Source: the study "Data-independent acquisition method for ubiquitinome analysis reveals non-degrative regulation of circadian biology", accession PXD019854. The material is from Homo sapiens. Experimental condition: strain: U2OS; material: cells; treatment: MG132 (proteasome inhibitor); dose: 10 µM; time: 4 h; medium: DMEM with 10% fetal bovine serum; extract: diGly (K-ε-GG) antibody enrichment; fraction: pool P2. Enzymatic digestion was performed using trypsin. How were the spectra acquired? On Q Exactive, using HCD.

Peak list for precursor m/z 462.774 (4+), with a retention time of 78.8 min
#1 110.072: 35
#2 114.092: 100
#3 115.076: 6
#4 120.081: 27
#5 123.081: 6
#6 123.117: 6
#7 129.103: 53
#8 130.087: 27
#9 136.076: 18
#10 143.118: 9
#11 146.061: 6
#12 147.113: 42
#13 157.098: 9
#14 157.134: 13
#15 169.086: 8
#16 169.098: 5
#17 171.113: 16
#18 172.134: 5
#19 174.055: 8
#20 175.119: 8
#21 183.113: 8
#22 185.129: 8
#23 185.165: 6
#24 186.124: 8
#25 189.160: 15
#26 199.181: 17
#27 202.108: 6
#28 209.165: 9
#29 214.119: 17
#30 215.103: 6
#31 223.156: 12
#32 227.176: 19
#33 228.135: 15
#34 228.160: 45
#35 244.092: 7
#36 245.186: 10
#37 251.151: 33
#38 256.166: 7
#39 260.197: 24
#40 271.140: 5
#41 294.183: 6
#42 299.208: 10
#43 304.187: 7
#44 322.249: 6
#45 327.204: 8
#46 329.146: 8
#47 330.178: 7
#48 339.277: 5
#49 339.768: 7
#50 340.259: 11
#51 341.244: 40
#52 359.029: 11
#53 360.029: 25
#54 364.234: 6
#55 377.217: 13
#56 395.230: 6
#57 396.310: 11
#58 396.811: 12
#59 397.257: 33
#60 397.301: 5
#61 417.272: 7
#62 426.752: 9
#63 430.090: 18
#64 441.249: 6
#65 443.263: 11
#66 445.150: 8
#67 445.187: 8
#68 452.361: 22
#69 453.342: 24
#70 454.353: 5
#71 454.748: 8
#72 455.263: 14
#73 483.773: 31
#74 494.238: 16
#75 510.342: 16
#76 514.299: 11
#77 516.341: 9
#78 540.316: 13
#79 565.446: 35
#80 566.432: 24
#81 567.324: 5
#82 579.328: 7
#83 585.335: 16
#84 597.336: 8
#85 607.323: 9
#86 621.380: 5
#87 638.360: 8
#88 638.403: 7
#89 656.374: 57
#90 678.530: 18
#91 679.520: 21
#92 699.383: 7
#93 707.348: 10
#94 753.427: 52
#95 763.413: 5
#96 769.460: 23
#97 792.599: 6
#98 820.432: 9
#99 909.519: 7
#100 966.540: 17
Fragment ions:
| m/z | ion |
|---|---|
| 147.113 | y1 |
| 260.197 | y2 |
| 397.257 | y3 |
| 510.342 | y4 |
| 638.403 | y5 |
| 753.427 | y6 |
| 377.217 | y6^2 |
| 426.752 | y7^2 |
| 909.519 | y8 |
| 455.263 | y8^2 |
| 966.540 | y9 |
| 483.773 | y9^2 |
| 540.316 | y10^2 |
| 330.178 | b2 |
| 443.263 | b3 |
| 514.299 | b4 |
| 585.335 | b5 |
| 656.374 | b6 |
| 769.460 | b7 |
| 129.103 | y1-H2O |
| 130.087 | y1-NH3 |
| 567.324 | b5-H2O |
| 638.360 | b6-H2O |
| 597.336 | b12-NH3^2 |
| 214.119 | internal-AAA |
| 228.135 | internal-LGG |
| 256.166 | internal-LAA |
| 327.204 | internal-LAAA |
| 329.146 | internal-GGVD |
| 364.234 | internal-IHI |
| 494.238 | internal-DQIH |
| 110.072 | Imm-H |
Putative peptide: SK[+114.0429]LAAAILGGVDQIHIK
ID confidence: confident, 99%
Share of listed intensity explained: 41%
Bonds covered: 15 of 16
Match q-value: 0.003
Observed mass: 1847.067 Da
Order not shown by the fragments: S1-K2